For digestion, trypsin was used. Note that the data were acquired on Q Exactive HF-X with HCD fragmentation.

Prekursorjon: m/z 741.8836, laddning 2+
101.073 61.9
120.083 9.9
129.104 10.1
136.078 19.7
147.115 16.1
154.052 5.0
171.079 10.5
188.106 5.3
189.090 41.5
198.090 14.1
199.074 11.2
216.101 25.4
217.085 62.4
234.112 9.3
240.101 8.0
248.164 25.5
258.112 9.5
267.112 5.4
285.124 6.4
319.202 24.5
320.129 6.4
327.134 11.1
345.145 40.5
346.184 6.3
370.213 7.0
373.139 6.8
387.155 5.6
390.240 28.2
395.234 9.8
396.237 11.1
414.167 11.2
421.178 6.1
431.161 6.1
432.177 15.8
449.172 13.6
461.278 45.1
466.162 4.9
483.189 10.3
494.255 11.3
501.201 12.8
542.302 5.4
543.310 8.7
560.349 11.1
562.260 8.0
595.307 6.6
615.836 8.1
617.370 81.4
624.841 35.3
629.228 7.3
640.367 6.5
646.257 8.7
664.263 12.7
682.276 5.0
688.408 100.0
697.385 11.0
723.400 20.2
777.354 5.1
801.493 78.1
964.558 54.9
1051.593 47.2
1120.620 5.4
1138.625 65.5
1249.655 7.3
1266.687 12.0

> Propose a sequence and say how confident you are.
SEQSSYLAGVAAATK [very strong]

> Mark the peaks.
[(688.408, "y8"), (617.370, "y7"), (801.493, "y9"), (1138.625, "y12"), (217.085, "b2"), (101.073, "immonium Q"), (964.558, "y10"), (1051.593, "y11"), (461.278, "y5"), (189.090, "a2"), (345.145, "b3"), (624.841, "y13-H2O²⁺"), (390.240, "y4"), (248.164, "y2"), (216.101, "int(QS)"), (319.202, "y3"), (136.078, "immonium Y"), (147.115, "y1"), (432.177, "b4"), (198.090, "int(QS-H2O)"), (501.201, "b5-H2O"), (664.263, "b6-H2O"), (1266.687, "y13"), (199.074, "b2-H2O"), (414.167, "b4-H2O"), (327.134, "b3-H2O"), (560.349, "y6"), (129.104, "y1-H2O"), (258.112, "int(EQ)"), (240.101, "int(EQ-H2O)"), (1249.655, "y13-NH3"), (1120.620, "y12-H2O"), (188.106, "int(QS-CO)"), (777.354, "b7-H2O"), (682.276, "b6")]

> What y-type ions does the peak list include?
y1, y2, y3, y4, y5, y6, y7, y8, y9, y10, y11, y12 and y13.